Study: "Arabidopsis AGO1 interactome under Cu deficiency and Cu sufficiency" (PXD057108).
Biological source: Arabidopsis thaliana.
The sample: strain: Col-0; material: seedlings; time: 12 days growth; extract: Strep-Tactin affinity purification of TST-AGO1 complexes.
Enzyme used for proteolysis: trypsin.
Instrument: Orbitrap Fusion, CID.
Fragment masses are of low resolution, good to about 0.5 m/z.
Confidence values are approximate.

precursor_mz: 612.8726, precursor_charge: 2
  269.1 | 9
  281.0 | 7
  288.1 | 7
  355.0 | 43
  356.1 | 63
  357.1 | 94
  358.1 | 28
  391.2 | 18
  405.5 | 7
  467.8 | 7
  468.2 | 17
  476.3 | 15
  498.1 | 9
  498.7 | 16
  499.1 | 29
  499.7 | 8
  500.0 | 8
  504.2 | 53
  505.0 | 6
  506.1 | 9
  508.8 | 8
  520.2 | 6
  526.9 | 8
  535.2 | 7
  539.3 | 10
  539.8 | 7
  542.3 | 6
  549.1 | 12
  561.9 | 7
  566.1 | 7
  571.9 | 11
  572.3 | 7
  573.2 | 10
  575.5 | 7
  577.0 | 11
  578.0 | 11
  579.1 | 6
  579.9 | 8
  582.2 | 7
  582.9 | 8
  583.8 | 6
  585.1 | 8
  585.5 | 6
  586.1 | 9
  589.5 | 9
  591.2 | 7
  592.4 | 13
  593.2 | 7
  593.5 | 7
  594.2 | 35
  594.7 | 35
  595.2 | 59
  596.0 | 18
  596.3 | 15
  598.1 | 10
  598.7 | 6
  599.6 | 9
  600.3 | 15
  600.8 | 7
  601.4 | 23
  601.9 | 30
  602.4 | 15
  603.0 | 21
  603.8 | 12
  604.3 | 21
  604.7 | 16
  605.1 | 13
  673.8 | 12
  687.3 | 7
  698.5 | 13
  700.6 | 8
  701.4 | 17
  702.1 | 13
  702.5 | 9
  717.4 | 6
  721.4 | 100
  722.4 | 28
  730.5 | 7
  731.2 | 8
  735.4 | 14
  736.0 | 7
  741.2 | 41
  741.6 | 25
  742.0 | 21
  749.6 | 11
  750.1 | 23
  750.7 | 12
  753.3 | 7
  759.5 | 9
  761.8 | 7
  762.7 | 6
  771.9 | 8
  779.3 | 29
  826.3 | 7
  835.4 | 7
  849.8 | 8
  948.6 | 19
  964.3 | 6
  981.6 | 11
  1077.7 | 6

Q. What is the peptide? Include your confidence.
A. LYNLPPGILPK 99%

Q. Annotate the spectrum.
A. [(357.1, "y(3)"), (358.1, "y(3) iso1"), (391.2, "b(3)"), (476.3, "a(4)"), (504.2, "b(4)"), (601.4, "b(5)"), (698.5, "b(6)"), (721.4, "y(7)"), (722.4, "y(7) iso1"), (948.6, "y(9)"), (981.6, "b(9)")]

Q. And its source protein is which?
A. (thale cress) hypothetical protein (AXX17_At4g02970, A0A178UWP9), residues 37 to 47 (shared; other genes: 2).

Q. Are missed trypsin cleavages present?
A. No site was missed.

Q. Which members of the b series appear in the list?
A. b3, b4, b5, b6 and b9.

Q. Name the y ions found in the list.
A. y3, y7 and y9.